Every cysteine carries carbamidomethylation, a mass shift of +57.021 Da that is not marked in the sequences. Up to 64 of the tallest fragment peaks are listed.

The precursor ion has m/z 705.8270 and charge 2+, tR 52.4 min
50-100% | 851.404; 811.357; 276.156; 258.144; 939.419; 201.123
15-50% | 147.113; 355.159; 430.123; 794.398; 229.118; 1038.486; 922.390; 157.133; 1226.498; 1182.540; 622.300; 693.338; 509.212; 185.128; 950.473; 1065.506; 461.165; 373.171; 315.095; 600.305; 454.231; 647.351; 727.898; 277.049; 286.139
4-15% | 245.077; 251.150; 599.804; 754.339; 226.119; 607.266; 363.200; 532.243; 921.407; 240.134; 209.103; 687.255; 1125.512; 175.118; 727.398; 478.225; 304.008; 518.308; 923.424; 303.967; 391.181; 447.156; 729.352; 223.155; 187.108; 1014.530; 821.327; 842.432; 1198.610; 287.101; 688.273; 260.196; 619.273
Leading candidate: DLGSVQGFEDTSR
ID confidence: 99%
Elemental formula: C58H91N17O24
Precursor error: -2.0 ppm
Intensity explained: 42%
Backbone bonds with an ion: 10 of 12
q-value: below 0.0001
Protein match: Zinc finger CCCH-type containing 13 (ZC3H13, A0AAA9TT40)
Taxon: Bos taurus
Peaks accounted for: 175.118 y1 | 187.108 SV internal | 201.123 a2 | 229.118 b2 | 245.077 ED internal | 258.144 a3 | 286.139 b3 | 355.159 b4-H2O | 363.200 y3 | 373.171 b4 | 454.231 b5-H2O | 478.225 y4 | 600.305 b6 | 607.266 y5 | 754.339 y6 | 811.357 y7 | 921.407 y8-H2O | 922.390 y8-NH3 | 939.419 y8 | 1038.486 y9 | 1125.512 y10 | 1182.540 y11

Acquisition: Source species: Bos taurus. Recorded for this sample: material: testes parenchyma. The peptides result from digestion with trypsin. Instrument: Q Exactive, HCD.